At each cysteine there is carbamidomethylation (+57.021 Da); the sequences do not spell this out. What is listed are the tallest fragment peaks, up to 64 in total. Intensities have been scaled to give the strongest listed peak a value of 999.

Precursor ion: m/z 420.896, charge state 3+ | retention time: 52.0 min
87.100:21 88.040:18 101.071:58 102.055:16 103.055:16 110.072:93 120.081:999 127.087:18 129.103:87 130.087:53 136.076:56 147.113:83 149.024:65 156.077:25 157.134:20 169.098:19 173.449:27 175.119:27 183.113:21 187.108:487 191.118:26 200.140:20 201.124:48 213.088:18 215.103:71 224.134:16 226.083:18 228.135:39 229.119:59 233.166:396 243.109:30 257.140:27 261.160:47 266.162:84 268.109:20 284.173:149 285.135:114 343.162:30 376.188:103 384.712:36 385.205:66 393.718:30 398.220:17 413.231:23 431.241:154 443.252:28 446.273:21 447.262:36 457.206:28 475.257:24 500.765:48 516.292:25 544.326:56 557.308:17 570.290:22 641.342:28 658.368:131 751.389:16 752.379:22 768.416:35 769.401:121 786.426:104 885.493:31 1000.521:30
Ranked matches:
1. FIDVQNIFHK | 99%
Monoisotopic mass: 1259.6663 Da
Matched intensity: 87%
Cleavages seen: 9 of 9
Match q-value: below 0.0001
Observed mass: 1259.666 Da
Order not fixed by the main ion series: none
Interpreted peaks:
87.100 21 n/a
88.040 18 D immonium
101.071 58 Q immonium
102.055 16 n/a
103.055 16 n/a
110.072 93 H immonium
120.081 999 F immonium
127.087 18 n/a
129.103 87 y1-18
130.087 53 y1-17
136.076 56 n/a
147.113 83 y1
149.024 65 n/a
156.077 25 n/a
157.134 20 n/a
169.098 19 n/a
173.449 27 n/a
175.119 27 n/a
183.113 21 n/a
187.108 487 internal DV-28
191.118 26 n/a
200.140 20 internal VQ-28
201.124 48 internal ID-28
213.088 18 n/a
215.103 71 internal DV
224.134 16 n/a
226.083 18 n/a
228.135 39 internal VQ
229.119 59 internal ID
233.166 396 a2
243.109 30 internal QN
257.140 27 internal FH-28
261.160 47 b2
266.162 84 y2-18
268.109 20 n/a
284.173 149 y2
285.135 114 internal FH
343.162 30 internal DVQ
376.188 103 b3
384.712 36 n/a
385.205 66 y6-17^2
393.718 30 y6^2
398.220 17 internal IFH
413.231 23 y3-18
431.241 154 y3
443.252 28 y7^2
446.273 21 n/a
447.262 36 a4
457.206 28 internal DVQN
475.257 24 b4
500.765 48 y8^2
516.292 25 n/a
544.326 56 y4
557.308 17 y9^2
570.290 22 n/a
641.342 28 y5-17
658.368 131 y5
751.389 16 n/a
752.379 22 n/a
768.416 35 n/a
769.401 121 y6-17
786.426 104 y6
885.493 31 y7
1000.521 30 y8

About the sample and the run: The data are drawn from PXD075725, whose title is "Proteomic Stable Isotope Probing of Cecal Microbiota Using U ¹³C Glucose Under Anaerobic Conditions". Sample details: organism: mouse cecal microbiota; treatment: 100% U-13C glucose labelling; medium: deoxygenated M9 medium with 0.3 g/L sodium thioglycolate; setting: anaerobic incubation. For digestion, trypsin was used. The mass spectrometer used was Orbitrap Fusion Lumos, with HCD as the fragmentation method.